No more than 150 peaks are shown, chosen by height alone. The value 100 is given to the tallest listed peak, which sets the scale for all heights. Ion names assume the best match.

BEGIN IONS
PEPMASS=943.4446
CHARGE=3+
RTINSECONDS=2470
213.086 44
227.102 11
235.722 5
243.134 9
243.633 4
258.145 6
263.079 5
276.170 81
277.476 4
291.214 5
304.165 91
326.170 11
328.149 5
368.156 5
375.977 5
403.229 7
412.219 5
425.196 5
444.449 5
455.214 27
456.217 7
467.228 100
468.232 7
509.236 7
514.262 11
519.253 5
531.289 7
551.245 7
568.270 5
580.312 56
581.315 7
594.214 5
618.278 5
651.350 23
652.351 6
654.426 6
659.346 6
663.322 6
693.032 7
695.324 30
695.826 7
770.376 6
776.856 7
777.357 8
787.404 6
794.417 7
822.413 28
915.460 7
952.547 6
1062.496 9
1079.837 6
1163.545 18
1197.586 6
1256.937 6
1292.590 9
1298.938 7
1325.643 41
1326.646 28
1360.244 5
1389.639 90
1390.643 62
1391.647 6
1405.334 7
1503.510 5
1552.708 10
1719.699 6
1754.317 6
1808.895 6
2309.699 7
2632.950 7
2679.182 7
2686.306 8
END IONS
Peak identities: int. PD (213.086), int. PE (227.102), int. IE (243.134), y2-NH3 (258.145), a2 (276.170), b2 (304.165), int. PDI (326.170), int. PET (328.149), y3 (403.229), int. PDIE (455.214), int. PDIE+i (456.217), b3 (467.228), b3+i (468.232), y4-NH3 (514.262), y4 (531.289), b4 (580.312), b4+i (581.315), int. PDIEY (618.278), b5 (651.350), b5+i (652.351), y5 (659.346), y11-CH4SO^2 (663.322), y11^2 (695.324), y11^2+i (695.826), y6-NH3 (770.376), y12^2 (776.856), y12^2+i (777.357), y6 (787.404), a7 (794.417), b7 (822.413), y7 (915.460), y8 (1062.496), y9 (1163.545), y10 (1292.590), y11-CH4SO (1325.643), y11-CH4SO+i (1326.646), y11 (1389.639), y11+i (1390.643), y11+2i (1391.647), y12 (1552.708)
Match: [Carbamidomethyl]-VFYLAGNPDIEYPETM[Oxidation]QQQQQQK
Confidence: 75%
Also possible: none
Observed mass: 2827.312 Da

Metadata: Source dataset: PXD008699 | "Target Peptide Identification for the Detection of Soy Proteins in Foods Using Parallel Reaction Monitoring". Sample species: Glycine max. Sample conditions: material: seed (soy ingredient); extract: Tris-HCl urea DTT PVPP buffer, tryptic digest. Digestion: trypsin. Precursors were fragmented using HCD; instrument: Q Exactive.